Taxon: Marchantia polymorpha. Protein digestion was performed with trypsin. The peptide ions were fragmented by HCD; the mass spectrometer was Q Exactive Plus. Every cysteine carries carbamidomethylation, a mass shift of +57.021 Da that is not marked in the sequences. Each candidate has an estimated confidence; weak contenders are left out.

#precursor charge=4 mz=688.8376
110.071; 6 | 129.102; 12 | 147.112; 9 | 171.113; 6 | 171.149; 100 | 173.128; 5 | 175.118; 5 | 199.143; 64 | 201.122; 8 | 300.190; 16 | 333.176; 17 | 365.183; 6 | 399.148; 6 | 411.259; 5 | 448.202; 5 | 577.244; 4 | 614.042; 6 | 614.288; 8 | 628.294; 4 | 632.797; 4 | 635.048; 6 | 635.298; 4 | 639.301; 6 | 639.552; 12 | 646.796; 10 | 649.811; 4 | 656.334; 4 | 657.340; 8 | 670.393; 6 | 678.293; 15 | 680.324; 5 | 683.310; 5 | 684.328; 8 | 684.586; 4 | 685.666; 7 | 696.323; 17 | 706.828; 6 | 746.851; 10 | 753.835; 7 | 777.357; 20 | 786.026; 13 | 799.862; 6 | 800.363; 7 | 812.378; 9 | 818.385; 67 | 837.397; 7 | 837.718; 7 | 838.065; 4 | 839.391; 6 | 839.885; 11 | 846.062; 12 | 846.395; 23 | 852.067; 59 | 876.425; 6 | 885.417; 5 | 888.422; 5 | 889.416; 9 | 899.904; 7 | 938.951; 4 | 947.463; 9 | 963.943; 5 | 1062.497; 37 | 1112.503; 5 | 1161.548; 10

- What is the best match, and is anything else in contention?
  VVTPGEDKKAEGENHVDAVVTEDGEK (99%)

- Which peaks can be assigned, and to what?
  147.112 = y1+, 333.176 = y3+, 448.202 = y4+, 577.244 = y5+, 678.293 = y6+, 777.357 = y7+, 876.425 = y8+, 947.463 = y9+, 1062.497 = y10+, 1161.548 = y11+, 649.811 = y12++, 706.828 = y13++, 799.862 = y15++, 899.904 = y17++, 963.943 = y18++, 685.666 = y19+++, 786.026 = y22+++, 818.385 = y23+++, 614.042 = y23++++, 852.067 = y24+++, 639.301 = y24++++, 199.143 = b2+, 300.190 = b3+, 938.951 = b18++, 129.102 = y1-H2O+, 680.324 = b7-H2O+, 837.397 = b16-NH3++, 171.149 = a2+, 684.328 = precursor-H2O++++, 684.586 = precursor-NH3++++, 171.113 = internal AV, 173.128 = internal VT-CO, 201.122 = internal VT, 399.148 = internal PGED, 110.071 = imm H, 614.288 = y23++++ M+1, 639.552 = y24++++ M+1, 800.363 = y15++ M+1